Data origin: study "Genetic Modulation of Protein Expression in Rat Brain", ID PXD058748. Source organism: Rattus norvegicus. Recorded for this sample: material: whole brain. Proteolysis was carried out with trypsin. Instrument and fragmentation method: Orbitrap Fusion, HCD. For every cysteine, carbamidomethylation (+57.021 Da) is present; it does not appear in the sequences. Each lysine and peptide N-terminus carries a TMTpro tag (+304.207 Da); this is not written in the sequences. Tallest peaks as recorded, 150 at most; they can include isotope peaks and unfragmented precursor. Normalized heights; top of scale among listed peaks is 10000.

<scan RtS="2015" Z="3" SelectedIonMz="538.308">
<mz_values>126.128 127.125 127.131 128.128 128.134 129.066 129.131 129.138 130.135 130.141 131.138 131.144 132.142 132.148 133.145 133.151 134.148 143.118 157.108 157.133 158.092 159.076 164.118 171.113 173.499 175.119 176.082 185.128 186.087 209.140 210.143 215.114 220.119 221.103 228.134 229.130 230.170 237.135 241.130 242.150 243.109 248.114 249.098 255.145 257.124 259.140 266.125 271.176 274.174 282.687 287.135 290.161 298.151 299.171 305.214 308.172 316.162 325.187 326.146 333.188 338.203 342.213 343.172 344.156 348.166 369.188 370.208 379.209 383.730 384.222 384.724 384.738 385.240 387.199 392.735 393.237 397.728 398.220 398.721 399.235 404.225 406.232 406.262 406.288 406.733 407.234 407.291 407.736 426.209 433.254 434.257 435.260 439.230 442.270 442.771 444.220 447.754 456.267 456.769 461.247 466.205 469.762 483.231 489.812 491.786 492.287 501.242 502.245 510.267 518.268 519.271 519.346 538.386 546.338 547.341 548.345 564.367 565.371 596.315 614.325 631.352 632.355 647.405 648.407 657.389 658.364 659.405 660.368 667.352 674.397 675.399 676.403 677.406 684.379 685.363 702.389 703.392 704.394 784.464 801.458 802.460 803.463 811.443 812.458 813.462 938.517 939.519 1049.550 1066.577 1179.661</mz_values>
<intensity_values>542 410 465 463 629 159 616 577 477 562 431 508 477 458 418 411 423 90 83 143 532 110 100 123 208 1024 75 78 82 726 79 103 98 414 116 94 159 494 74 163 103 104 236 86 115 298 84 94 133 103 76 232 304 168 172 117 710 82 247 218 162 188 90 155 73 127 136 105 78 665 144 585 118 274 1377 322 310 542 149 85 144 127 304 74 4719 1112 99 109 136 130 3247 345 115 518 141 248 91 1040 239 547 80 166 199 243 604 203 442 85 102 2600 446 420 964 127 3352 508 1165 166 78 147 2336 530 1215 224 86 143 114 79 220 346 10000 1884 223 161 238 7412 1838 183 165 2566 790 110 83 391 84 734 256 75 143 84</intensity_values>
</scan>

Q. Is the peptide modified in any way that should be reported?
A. No.

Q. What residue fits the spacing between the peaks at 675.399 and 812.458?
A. Observed 137.059, residue mass 137.059, matched to histidine (H).

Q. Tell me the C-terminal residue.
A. The residue is arginine (R).

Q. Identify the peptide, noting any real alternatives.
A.
1. ELQHVALGGAGTR	confident, 99%

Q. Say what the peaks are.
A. y1 = 175.119, y3 = 333.188, y4 = 404.225, y5 = 461.247, y6 = 518.268, y7 = 631.352, y8 = 702.389, y9 = 801.458, y10 = 938.517, y10^2 = 469.762, y11 = 1066.577, y12 = 1179.661, b1 = 434.257, b2 = 547.341, b3 = 675.399, b4 = 812.458, b4^2 = 406.733, b5^2 = 456.267, b6^2 = 491.786, y1-H2O = 157.108, y1-NH3 = 158.092, y2-NH3 = 259.140, y3-NH3 = 316.162, y4-NH3 = 387.199, y5-NH3 = 444.220, y6-NH3 = 501.242, y7-NH3 = 614.325, y8-H2O = 684.379, y8-NH3 = 685.363, y11-NH3 = 1049.550, b3-H2O = 657.389, b4-H2O^2 = 397.728, b4-NH3^2 = 398.220, b5-NH3^2 = 447.754, b11-H2O^2 = 660.368, a1 = 406.262, a2 = 519.346, a3 = 647.405, a4 = 784.464, GA internal = 129.066, VA-CO internal = 143.118, AL-CO internal = 157.133, GT internal = 159.076, VA internal = 171.113, AL internal = 185.128, GGA internal = 186.087, HV-CO internal = 209.140, LGG internal = 228.134, HV internal = 237.135, LQ internal = 242.150, GGAG internal = 243.109, QH internal = 266.125, GAGT internal = 287.135, ALGG internal = 299.171, HVA internal = 308.172, LQH internal = 379.209, intact tag = 305.214, reporter = 126.128, reporter = 127.125, reporter = 127.131, reporter = 128.128, reporter = 128.134, reporter = 129.131, reporter = 129.138, reporter = 130.135, reporter = 130.141, reporter = 131.138, reporter = 131.144, reporter = 132.142, reporter = 132.148, reporter = 133.145, reporter = 133.151, reporter = 134.148, HV-CO internal 13C = 210.143, b4-NH3^2 13C = 398.721, b4^2 13C = 407.234, b4^2 13C2 = 407.736, b1 13C = 435.260, b5^2 13C = 456.769, b6^2 13C = 492.287, y6-NH3 13C = 502.245, y6 13C = 519.271, b2 13C = 548.345, y7 13C = 632.355, a3 13C = 648.407, b3 13C = 676.403, b3 13C2 = 677.406, y8 13C = 703.392, y8 13C2 = 704.394, y9 13C = 802.460, y9 13C2 = 803.463, b4 13C = 813.462, y10 13C = 939.519

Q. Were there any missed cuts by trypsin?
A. None present.